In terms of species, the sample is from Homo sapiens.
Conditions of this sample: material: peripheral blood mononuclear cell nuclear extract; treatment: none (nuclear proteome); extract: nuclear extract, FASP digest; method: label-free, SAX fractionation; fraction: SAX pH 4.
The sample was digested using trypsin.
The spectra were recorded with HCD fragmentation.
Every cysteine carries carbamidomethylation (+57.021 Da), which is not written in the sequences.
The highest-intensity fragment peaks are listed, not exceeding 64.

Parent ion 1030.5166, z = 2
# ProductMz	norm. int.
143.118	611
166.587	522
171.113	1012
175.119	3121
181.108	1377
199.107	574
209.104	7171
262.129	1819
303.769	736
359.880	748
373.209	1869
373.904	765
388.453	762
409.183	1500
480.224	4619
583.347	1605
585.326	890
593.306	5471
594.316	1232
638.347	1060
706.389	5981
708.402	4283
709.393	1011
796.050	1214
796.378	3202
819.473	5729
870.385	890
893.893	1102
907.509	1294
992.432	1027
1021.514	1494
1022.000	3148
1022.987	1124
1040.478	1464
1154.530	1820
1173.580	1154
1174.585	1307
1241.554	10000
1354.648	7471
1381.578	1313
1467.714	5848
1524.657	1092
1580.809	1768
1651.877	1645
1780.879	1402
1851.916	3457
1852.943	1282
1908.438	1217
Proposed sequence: HAAEALLLSNGCDGSYLLR
P(correct): 0.99
Alternatives: -
Modified residues: only the fixed ones | Formula: C88H142N26O29S | Calculated mass: 2059.0157 Da | Precursor error: +1.4 ppm | Bond coverage: 11 of 18 | Source protein: Dual adapter for phosphotyrosine and 3-phosphotyrosine and 3-phosphoinositide (DAPP1, Q9UN19) | Location: 43-61 | Measured neutral mass: 2059.019 Da | Order taken from the database: H1-A2, G11-D13, G14-L18
Fragment ions:
ion	m/z
y1	175.12
a2	181.11
b2	209.10
b3-18	262.13
b4	409.18
b5	480.22
b6	593.31
b7	706.39
y6	708.40
b8	819.47
precursor-18^2	1021.51
precursor-17^2	1022.00
y9	1040.48
y10	1154.53
y11	1241.55
y12	1354.65
y13	1467.71
y14	1580.81
y15	1651.88
y16	1780.88
y17	1851.92